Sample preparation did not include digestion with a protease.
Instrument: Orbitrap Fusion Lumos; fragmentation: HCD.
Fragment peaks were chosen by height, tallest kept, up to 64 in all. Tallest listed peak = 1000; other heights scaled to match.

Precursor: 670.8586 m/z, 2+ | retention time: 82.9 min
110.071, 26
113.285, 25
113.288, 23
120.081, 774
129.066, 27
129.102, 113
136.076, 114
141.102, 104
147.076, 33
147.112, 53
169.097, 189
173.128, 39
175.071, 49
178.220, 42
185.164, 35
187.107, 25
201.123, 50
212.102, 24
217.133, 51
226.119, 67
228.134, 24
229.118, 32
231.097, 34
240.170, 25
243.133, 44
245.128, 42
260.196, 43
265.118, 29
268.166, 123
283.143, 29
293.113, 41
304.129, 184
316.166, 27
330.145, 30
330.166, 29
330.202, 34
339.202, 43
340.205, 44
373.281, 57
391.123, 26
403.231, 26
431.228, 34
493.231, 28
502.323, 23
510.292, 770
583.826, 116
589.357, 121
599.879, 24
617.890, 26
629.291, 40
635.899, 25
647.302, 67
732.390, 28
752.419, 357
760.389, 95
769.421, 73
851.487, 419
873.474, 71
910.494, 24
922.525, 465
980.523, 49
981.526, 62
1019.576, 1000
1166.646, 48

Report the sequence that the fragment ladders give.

Precursor m/z 670.8586, charge 2+, neutral mass 1339.703 Da.

y series, read from the C-terminus, beginning at water plus a proton (19.018):
y1 147.112: +128.094 = K
y2 260.196: +113.084 = L/I
y3 373.281: +113.085 = L/I
y4 502.323: +129.042 = E
y5 589.357: +87.034 = S
y6 752.419: +163.062 = Y
y7 851.487: +99.068 = V
y8 922.525: +71.038 = A
y9 1019.576: +97.051 = P
y10 1166.646: +147.070 = F
Difference between MH+ and the last y ion: 174.06 = a gap (could be A + C, or S + S, in either order)

Result: [174.06 Da]FPAVYSELLK, incomplete where a mass is shown. Read L as L or I.

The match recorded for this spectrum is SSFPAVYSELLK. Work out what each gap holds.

174.06 Da is SS, whose residues add up to 174.064.
Calculated mass 1339.702 Da; observed 1339.703 Da.

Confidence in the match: 0.99
Ion assignments: {"y1": 147.112, "y2": 260.196, "y3": 373.281, "y4": 502.323, "y5": 589.357, "y6": 752.419, "y7": 851.487, "y8": 922.525, "y9": 1019.576, "y9++": 510.292, "y10": 1166.646, "y10++": 583.826, "b2": 175.071, "y1-H2O": 129.102, "b3-H2O": 304.129, "a2": 147.076, "internal PA-CO": 141.102, "internal PA": 169.097, "internal FP-CO": 217.133, "internal EL": 243.133, "internal FP": 245.128, "internal PAV": 268.166, "internal FPA": 316.166, "internal SEL": 330.166, "internal PAVY": 431.228, "internal YSEL": 493.231, "internal PAVYSE": 647.302, "immonium F": 120.081, "immonium Y": 136.076}